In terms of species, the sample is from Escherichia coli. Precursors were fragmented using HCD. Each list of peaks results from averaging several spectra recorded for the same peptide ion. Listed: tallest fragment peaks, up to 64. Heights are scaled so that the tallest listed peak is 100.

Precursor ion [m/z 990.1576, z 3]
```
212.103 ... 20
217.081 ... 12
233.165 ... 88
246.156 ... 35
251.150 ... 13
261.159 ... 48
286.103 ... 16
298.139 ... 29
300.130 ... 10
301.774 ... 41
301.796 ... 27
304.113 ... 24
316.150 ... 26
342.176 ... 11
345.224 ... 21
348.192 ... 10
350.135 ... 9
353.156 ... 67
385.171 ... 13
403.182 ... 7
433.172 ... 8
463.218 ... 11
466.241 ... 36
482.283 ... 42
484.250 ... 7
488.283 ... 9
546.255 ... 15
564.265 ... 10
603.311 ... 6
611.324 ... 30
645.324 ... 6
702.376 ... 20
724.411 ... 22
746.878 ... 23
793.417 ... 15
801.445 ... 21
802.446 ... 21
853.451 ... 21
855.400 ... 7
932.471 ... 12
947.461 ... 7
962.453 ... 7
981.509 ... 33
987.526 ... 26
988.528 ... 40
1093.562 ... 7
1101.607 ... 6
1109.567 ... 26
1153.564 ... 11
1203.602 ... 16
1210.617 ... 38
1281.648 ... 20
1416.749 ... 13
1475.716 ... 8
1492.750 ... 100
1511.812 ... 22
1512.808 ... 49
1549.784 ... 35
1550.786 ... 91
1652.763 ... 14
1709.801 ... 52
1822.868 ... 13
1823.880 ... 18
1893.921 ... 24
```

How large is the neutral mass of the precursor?
Using (m/z − 1.00728) × 3, the mass is 2967.451 Da.

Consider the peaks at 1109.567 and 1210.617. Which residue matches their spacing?
The spacing of 101.050 matches threonine (T), whose residue mass is 101.048.

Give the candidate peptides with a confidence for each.
1. LFSDTVANNIALGC[Carbamidomethyl]PNATQQEIEHVAR: 99%

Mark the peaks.
212.103 (internal-PN) | 217.081 (internal-DT) | 233.165 (a2) | 246.156 (y2) | 261.159 (b2) | 286.103 (internal-SDT-H2O) | 298.139 (internal-DTV-H2O) | 300.130 (internal-ANN) | 304.113 (internal-SDT) | 316.150 (internal-DTV) | 342.176 (internal-NNI) | 345.224 (y3) | 348.192 (b3) | 350.135 (internal-FSD) | 403.182 (internal-SDTV) | 463.218 (b4) | 482.283 (y4) | 546.255 (b5-H2O) | 564.265 (b5) | 611.324 (y5) | 645.324 (b6-H2O) | 724.411 (y6) | 746.878 (y13²⁺) | 853.451 (y7) | 855.400 (y15²⁺) | 947.461 (y17²⁺) | 962.453 (b9) | 981.509 (y8) | 1109.567 (y9) | 1153.564 (y21²⁺) | 1210.617 (y10) | 1281.648 (y11) | 1475.716 (y13-NH3) | 1492.750 (y13) | 1652.763 (y14) | 1709.801 (y15) | 1822.868 (y16) | 1823.880 (y16 M+1) | 1893.921 (y17)